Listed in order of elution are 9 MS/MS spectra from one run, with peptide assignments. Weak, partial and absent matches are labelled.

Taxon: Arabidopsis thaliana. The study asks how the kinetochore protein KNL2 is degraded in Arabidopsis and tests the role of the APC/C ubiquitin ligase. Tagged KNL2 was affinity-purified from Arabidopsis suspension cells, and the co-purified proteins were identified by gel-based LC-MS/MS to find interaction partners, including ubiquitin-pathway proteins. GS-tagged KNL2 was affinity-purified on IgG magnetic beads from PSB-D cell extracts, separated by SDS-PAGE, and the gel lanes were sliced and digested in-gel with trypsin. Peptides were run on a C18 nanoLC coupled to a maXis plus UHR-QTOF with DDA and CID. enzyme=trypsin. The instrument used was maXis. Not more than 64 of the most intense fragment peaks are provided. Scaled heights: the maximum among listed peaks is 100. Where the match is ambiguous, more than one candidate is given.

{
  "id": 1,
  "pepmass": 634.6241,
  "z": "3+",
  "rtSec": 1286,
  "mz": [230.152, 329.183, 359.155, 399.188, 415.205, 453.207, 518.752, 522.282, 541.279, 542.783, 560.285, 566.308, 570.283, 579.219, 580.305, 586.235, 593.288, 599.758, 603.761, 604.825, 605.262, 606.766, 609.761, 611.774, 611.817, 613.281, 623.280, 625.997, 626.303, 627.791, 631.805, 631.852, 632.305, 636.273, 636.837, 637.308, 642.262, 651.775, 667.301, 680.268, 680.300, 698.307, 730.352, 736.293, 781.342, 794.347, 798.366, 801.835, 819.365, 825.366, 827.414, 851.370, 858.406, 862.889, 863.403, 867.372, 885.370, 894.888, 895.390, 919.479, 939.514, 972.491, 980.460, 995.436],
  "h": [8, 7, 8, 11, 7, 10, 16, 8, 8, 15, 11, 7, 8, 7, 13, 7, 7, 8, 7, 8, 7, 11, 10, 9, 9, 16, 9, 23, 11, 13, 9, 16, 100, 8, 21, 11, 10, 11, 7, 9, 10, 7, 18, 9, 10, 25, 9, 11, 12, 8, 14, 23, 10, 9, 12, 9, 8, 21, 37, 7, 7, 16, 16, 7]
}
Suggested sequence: ISVWNHGGEQGGGSGNAM[Oxidation]K
ID confidence: 0.90
Molecular formula: C78H120N26O28S
Peak labels: 605.26 y6-H2O, 623.28 y6, 651.78 y14^2, 680.30 y7, 794.35 y9, 801.84 y16^2, 851.37 y17^2, 858.41 y10-CH4SO, 862.89 y18-CH4SO^2, 894.89 y18^2, 895.39 y18^2 iso1, 980.46 b9

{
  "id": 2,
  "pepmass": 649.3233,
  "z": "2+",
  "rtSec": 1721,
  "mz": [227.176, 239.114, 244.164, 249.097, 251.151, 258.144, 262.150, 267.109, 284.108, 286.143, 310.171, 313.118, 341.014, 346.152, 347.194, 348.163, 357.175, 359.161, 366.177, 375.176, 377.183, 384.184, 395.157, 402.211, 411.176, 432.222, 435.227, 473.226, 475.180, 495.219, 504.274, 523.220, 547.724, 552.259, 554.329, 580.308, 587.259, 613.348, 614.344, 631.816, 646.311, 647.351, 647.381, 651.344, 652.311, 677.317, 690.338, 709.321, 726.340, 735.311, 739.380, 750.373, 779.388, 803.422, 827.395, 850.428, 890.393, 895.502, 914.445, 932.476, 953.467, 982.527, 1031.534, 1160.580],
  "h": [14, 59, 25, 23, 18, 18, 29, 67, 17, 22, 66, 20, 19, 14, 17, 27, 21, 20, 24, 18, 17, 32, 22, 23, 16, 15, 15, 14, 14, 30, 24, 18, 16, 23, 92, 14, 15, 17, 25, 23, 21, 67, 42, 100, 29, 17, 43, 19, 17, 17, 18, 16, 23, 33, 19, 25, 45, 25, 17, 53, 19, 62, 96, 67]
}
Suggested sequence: HEVEIGELESR
ID confidence: 0.99
Molecular formula: C54H88N16O21
Peak labels: 239.11 a2, 249.10 b2-H2O, 262.15 y2, 267.11 b2, 348.16 b3-H2O, 366.18 b3, 402.21 y7^2, 495.22 b4, 504.27 y4, 690.34 y6, 803.42 y7, 914.45 y8-H2O, 932.48 y8, 1031.53 y9, 1160.58 y10

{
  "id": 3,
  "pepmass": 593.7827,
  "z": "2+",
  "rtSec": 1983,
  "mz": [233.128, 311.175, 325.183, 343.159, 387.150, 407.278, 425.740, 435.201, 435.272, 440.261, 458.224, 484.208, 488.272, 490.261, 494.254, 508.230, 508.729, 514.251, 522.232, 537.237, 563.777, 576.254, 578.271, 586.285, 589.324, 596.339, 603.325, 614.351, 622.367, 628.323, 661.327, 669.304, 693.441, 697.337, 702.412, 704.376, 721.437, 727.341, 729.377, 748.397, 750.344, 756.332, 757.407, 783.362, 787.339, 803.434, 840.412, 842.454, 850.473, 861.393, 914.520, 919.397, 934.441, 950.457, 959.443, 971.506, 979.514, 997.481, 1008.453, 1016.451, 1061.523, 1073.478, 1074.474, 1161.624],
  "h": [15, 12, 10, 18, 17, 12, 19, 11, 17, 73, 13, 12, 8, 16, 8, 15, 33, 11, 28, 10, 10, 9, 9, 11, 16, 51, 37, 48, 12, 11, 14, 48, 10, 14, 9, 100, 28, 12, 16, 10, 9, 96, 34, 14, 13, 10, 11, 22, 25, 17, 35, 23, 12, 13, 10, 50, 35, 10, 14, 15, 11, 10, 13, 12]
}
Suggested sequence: LGPYSFSC[Carbamidomethyl]QK
ID confidence: 0.99
Molecular formula: C53H79N13O16S
Peak labels: 435.20 y3, 508.73 y8^2, 522.23 y4, 537.24 y9^2, 669.30 y5, 756.33 y6, 919.40 y7, 1016.45 y8, 1073.48 y9, 1074.47 y9 iso1
Probably co-isolated: LRPAPSVEEVTYPAPR (3+), giving 440.26 y4, 603.33 y5, 622.37 b6, 704.38 y6, 721.44 b7, 803.43 y7, 850.47 b8, 979.51 b9, 1061.52 y9

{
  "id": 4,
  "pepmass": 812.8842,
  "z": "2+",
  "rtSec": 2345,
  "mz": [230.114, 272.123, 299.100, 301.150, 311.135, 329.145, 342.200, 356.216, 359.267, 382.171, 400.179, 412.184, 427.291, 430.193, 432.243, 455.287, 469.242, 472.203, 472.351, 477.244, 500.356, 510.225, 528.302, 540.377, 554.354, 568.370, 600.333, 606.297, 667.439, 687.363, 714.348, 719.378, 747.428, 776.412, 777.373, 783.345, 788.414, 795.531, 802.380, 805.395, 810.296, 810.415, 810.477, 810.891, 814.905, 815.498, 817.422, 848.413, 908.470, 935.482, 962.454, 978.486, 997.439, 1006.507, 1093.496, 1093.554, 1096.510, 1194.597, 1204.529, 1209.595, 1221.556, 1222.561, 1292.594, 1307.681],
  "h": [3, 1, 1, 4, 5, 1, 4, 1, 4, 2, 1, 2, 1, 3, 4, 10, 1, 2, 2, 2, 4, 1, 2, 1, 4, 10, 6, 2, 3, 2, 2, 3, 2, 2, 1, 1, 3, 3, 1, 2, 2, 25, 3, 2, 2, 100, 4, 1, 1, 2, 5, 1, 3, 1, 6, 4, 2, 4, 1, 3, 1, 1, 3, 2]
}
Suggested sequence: NDSVIVDVC[Carbamidomethyl]QGQYK
ID confidence: 0.90
Molecular formula: C68H109N19O25S
Peak labels: 299.10 b3-H2O, 477.24 y4-H2O, 606.30 y5-NH3, 783.35 y6, 997.44 y8, 1096.51 y9, 1209.60 y10

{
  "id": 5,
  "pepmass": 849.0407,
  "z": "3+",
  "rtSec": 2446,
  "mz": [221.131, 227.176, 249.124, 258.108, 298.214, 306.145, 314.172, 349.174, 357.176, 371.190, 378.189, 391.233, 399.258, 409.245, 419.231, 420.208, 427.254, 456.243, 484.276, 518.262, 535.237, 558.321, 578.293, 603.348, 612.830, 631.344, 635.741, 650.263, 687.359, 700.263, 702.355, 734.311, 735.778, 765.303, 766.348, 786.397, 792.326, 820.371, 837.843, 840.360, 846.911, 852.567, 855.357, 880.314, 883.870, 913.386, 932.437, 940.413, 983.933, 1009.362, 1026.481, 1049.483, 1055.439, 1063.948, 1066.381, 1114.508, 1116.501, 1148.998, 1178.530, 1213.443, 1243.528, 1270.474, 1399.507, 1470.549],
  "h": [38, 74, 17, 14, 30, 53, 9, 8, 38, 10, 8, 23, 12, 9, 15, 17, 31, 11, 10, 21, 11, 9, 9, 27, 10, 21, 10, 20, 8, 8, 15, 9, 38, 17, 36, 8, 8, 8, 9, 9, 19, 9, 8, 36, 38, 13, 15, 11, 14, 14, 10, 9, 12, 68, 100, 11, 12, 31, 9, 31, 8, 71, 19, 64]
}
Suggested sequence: TFGIC[Carbamidomethyl]SLGNQSNSEESEM[Oxidation]HFVR
ID confidence: 0.90
Molecular formula: C105H161N31O39S2
Peak labels: 221.13 a2, 249.12 b2, 306.15 b3, 391.23 a4, 419.23 b4, 558.32 y4, 734.31 y12^2, 855.36 y14^2, 883.87 y15^2, 932.44 b9-H2O, 940.41 y16^2, 983.93 y17^2, 1055.44 y18-NH3^2, 1063.95 y18^2, 1149.00 y20^2
Probably co-isolated: LIAEGFGEDDDDADSK (2+), giving 227.18 b2, 298.21 b3, 349.17 y3, 420.21 y4, 427.25 b4, 484.28 b5, 535.24 y5, 631.34 b6, 650.26 y6, 880.31 y8, 1009.36 y9, 1066.38 y10, 1213.44 y11, 1270.47 y12, 1399.51 y13, 1470.55 y14

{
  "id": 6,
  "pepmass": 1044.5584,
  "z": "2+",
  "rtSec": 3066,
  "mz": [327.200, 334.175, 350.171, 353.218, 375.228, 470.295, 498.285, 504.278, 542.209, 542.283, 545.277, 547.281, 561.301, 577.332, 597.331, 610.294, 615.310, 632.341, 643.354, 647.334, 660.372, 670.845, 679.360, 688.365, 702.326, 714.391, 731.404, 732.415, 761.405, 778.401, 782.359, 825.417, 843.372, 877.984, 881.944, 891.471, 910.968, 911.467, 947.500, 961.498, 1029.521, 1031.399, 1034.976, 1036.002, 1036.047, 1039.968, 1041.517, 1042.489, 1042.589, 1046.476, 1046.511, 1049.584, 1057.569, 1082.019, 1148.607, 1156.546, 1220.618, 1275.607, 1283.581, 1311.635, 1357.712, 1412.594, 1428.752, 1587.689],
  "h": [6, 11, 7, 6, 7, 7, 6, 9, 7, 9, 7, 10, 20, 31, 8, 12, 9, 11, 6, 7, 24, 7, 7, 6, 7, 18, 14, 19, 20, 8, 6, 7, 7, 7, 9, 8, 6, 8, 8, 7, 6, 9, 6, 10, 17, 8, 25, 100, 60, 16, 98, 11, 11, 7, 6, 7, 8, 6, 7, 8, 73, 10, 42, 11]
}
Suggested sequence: VYAVNIAPQEIQGQPFVSK
ID confidence: 0.90
Molecular formula: C96H150N24O28
Peak labels: 334.18 b3, 547.28 b5, 577.33 y5, 643.35 b6-NH3, 660.37 b6, 670.85 y12-NH3^2, 679.36 y12^2, 688.37 y6-NH3, 714.39 b7-NH3, 731.40 b7, 877.98 y16^2, 1036.05 parent-NH3^2, 1357.71 y12, 1428.75 y13

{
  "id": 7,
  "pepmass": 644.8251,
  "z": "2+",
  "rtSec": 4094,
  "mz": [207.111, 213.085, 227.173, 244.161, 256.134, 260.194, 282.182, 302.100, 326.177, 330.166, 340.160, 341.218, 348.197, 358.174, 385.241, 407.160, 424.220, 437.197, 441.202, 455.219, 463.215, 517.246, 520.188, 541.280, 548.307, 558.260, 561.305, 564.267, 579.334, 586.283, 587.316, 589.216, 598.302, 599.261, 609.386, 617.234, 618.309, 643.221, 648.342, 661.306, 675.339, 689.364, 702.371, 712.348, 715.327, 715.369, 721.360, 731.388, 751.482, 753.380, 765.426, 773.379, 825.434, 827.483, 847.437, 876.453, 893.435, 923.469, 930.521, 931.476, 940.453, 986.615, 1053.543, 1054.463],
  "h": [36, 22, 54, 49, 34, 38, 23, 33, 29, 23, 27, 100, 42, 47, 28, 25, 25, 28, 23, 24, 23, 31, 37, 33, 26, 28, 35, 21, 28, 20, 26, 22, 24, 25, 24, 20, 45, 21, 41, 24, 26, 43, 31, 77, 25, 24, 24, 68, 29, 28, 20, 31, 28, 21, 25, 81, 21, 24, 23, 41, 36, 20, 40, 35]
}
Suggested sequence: [Gln->pyro-Glu]-QFVAELENDLK
ID confidence: 0.90
Molecular formula: C58H89N13O20
Peak labels: 260.19 y2, 340.16 b3-H2O, 358.17 b3, 558.26 b5, 618.31 y5, 731.39 y6, 931.48 y8

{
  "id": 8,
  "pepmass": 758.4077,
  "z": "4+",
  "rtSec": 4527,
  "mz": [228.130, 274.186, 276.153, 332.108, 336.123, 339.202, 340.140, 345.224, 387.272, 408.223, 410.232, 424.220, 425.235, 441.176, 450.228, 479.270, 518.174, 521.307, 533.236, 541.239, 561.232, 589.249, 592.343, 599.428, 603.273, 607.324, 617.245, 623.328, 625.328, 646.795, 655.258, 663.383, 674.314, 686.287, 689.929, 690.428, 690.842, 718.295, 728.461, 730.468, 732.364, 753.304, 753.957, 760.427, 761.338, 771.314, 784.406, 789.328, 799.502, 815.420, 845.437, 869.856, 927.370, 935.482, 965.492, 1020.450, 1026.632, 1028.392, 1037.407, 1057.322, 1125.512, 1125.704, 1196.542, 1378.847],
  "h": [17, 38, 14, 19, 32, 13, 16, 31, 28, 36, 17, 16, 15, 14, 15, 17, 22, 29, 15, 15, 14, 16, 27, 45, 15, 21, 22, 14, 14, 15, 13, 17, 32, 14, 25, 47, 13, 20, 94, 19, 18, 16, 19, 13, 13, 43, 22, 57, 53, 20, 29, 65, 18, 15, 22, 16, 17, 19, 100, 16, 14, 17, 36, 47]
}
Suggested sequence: ADSDEVTAPPAAAIAGSQPVGVNIAELVLVR
ID confidence: 0.99
Molecular formula: C132H220N36O45
Peak labels: 274.19 y2, 332.11 int(SDE), 387.27 y3, 408.22 int(PPAAA), 518.17 b5, 521.31 int(PPAAAI), 589.25 a6, 599.43 y5, 617.25 b6, 689.93 y13^2, 718.30 b7, 728.46 y6, 753.96 y14^2, 761.34 a8, 771.31 b8-H2O, 789.33 b8, 799.50 y7, 1026.63 y9, 1125.51 b12, 1125.70 y10, 1196.54 b13, 1378.85 y13

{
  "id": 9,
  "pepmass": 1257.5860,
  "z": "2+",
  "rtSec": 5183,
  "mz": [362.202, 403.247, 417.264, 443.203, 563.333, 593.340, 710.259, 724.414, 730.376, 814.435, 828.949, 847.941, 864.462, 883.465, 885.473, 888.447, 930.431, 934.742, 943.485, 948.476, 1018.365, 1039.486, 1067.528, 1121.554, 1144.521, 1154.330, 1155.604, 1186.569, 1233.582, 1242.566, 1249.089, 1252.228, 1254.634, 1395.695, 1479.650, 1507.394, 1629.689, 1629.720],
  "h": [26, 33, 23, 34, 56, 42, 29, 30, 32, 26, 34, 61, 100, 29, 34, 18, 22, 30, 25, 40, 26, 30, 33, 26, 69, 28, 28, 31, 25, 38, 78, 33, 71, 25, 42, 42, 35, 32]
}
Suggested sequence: IDPFDLLAGEDFSDDPSSASLFR
ID confidence: 0.60
Peak labels: 417.26 y3-H2O, 593.34 y5, 814.44 b7, 864.46 y8, 885.47 b8, 1186.57 b11, 1249.09 parent-NH3^2, 1629.69 y15